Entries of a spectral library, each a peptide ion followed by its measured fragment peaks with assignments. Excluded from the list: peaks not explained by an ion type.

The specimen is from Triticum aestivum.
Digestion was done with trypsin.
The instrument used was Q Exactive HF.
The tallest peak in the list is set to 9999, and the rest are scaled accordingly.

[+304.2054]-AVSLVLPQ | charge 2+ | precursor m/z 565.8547
[
130.049 [619] "y1-NH3"
147.076 [3242] "y1"
183.149 [115] "internal LP-CO"
211.144 [148] "internal LP"
226.118 [118] "y2-H2O"
227.102 [928] "y2-NH3"
244.128 [9999] "y2"
348.248 [193] "a1"
357.212 [448] "y3"
376.243 [2469] "b1"
447.316 [350] "a2"
475.311 [1629] "b2"
534.348 [149] "a3"
544.333 [1328] "b3-H2O"
562.343 [2435] "b3"
647.432 [730] "a4"
657.416 [1637] "b4-H2O"
675.426 [3230] "b4"
746.500 [460] "a5"
774.495 [3693] "b5"
859.584 [119] "a6"
887.578 [963] "b6"
]
Match probability: 99%

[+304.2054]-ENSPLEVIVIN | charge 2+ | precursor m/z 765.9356
[
102.055 [1396] "Imm-E"
133.060 [1877] "y1"
183.149 [510] "internal PL-CO"
185.164 [1711] "internal VI-CO"
211.143 [481] "internal PL"
213.159 [1474] "internal VI"
229.117 [528] "y2-NH3"
246.144 [1522] "y2"
305.209 [395] "tag ion"
340.186 [1795] "internal PLE"
434.250 [1137] "b1"
548.291 [1266] "b2"
607.328 [602] "a3"
617.312 [1338] "b3-H2O"
635.323 [3403] "b3"
817.462 [444] "a5"
845.461 [2384] "b5"
946.503 [482] "a6"
974.502 [9999] "b6"
1045.576 [529] "a7"
1073.569 [6342] "b7"
1186.655 [2012] "b8"
1285.717 [591] "b9"
]
Match probability: 99%

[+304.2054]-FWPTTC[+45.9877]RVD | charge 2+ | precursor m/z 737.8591
[
159.091 [1021] "Imm-W"
305.211 [1120] "tag ion"
424.284 [3037] "a1"
452.279 [8888] "b1"
538.210 [753] "y4"
605.254 [1460] "internal PTTC[+45.9877]R"
610.362 [2269] "a2"
621.805 [1765] "b7²⁺"
638.358 [2751] "b2"
639.260 [811] "y5"
740.303 [894] "y6"
819.348 [763] "y7-H2O"
820.332 [1313] "y7-NH3"
837.358 [9999] "y7"
1006.412 [1288] "y8-NH3"
1023.436 [7619] "y8"
]
Match probability: 99%

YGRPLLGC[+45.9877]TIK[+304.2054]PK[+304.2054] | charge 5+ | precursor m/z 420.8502
[
136.075 [3874] "Imm-Y"
274.687 [9999] "y2²⁺"
305.211 [2969] "tag ion"
377.192 [1478] "b3"
451.314 [7491] "y1"
548.368 [5834] "y2"
587.332 [2036] "b5"
672.418 [1230] "a6"
700.412 [2092] "b6"
757.433 [4904] "b7"
878.434 [1313] "a8"
906.432 [3326] "b8"
979.481 [1590] "a9"
989.469 [1745] "b9-H2O"
1007.476 [1824] "b9"
]
Match probability: 99%

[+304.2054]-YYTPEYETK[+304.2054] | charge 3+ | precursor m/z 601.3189
[
102.055 [890] "Imm-E"
136.075 [9999] "Imm-Y"
199.107 [2058] "internal TP"
227.102 [3298] "internal PE"
265.117 [1401] "internal YT"
293.113 [826] "internal EY"
305.209 [1720] "tag ion"
440.275 [1459] "a1"
451.314 [3869] "y1"
468.272 [5302] "b1"
552.361 [4262] "y2"
603.341 [1327] "a2"
631.335 [3564] "b2"
663.392 [938] "y3-H2O"
681.404 [1859] "y3"
714.371 [2719] "b3-H2O"
732.380 [2910] "b3"
844.467 [1614] "y4"
958.475 [2822] "b5"
]
Match probability: 99%